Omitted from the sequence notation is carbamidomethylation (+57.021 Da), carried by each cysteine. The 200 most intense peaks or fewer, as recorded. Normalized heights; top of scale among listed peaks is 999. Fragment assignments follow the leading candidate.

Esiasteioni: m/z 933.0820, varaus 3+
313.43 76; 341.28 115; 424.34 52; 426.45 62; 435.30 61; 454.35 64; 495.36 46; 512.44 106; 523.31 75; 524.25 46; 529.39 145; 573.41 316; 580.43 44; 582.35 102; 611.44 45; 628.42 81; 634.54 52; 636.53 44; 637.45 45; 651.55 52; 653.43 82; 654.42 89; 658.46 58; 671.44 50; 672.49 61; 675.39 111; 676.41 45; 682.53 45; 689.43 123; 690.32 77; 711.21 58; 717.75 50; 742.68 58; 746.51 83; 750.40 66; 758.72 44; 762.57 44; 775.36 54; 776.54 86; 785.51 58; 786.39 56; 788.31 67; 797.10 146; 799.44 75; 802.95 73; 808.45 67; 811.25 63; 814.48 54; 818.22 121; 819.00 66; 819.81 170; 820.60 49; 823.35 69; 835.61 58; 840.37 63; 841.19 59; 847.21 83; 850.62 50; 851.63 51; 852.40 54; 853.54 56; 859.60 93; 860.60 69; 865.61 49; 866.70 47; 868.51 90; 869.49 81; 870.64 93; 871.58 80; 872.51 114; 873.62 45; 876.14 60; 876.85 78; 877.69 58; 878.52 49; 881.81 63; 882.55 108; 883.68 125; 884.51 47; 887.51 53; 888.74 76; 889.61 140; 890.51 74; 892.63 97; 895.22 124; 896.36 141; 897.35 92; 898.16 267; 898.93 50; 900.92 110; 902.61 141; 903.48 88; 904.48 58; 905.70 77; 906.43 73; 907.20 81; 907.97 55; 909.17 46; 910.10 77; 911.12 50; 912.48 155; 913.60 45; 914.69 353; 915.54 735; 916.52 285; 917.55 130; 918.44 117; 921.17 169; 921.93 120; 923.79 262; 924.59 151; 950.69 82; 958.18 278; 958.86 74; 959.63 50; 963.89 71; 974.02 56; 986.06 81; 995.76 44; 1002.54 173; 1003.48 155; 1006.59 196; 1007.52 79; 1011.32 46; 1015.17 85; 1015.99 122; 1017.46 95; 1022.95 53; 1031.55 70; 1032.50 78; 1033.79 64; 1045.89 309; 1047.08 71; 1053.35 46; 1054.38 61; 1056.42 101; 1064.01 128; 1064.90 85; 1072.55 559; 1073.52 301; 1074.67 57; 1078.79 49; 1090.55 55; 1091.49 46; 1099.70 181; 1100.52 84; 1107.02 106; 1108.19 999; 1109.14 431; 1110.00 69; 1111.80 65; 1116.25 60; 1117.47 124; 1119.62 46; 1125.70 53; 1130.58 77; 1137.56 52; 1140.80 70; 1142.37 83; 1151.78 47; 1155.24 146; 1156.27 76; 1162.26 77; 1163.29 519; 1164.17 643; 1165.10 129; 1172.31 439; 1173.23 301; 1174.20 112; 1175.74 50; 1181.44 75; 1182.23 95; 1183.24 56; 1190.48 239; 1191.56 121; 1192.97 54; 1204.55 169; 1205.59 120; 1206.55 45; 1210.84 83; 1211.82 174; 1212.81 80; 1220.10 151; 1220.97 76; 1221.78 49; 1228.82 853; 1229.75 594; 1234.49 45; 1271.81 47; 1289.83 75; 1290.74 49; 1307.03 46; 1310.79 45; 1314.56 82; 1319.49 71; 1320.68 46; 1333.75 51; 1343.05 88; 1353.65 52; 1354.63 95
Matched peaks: 341.28 [b4], 435.30 [y4], 454.35 [b5], 582.35 [b6], 653.43 [b7], 882.55 [b9], 1015.99 [y18^2], 1108.19 [y20^2], 1172.31 [y21^2], 1182.23 [b22^2], 1228.82 [y22^2]
Candidate: LGGILQANDGNCHLDSNGM[Oxidation]YTDSSNK, fairly confident, 90%
Mass error: +5.8 ppm
Explained intensity: 13%
Backbone bonds with an ion: 7 of 25
Precursor neutral mass: 2796.224 Da
Residues the ladder does not order: L1-I4, G10-D22, S23-K26

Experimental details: Species: Magallana gigas. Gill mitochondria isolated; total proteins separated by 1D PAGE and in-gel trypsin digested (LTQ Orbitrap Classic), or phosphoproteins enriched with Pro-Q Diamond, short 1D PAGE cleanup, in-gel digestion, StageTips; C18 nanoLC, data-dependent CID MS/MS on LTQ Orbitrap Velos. The proteins were cleaved with trypsin. The fragment scans are low resolution (about ±0.5 m/z).